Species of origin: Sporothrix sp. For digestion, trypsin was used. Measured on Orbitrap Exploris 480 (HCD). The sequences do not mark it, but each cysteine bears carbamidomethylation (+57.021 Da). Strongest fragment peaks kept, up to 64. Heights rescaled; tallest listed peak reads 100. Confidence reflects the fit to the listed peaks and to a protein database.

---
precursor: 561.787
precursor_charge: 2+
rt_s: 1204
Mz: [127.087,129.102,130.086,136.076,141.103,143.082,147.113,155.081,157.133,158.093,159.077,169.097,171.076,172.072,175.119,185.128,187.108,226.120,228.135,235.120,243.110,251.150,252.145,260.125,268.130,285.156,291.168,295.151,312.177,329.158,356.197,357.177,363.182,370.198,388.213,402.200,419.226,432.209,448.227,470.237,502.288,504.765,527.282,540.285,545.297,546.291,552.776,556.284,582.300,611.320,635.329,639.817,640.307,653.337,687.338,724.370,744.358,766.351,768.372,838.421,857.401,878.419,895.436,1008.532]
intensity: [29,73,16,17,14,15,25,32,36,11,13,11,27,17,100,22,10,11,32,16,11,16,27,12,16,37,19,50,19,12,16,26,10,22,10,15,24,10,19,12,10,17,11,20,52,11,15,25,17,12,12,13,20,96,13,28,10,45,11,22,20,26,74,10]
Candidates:
* [Carbamyl]-ALGNAPHQGSK (confidence 90%)
Modifications: carbamylation on the N-terminus
Calculated monoisotopic mass: 1121.5578 Da
Matched intensity: 41%
Cleavages seen: 9 of 10
Neutral mass: 1121.559 Da
Annotated peaks: {"129.102": "y1-H2O", "130.086": "y1-NH3", "147.113": "y1", "228.135": "b2", "243.110": "internal-GNA", "285.156": "b3", "291.168": "y3", "402.200": "y4-NH3", "419.226": "y4", "448.227": "y9^2", "470.237": "b5", "504.765": "y10^2", "552.776": "parent-H2O^2", "556.284": "y5", "635.329": "y6-H2O", "653.337": "y6", "724.370": "y7", "838.421": "y8", "878.419": "y9-NH3", "895.436": "y9", "1008.532": "y10"}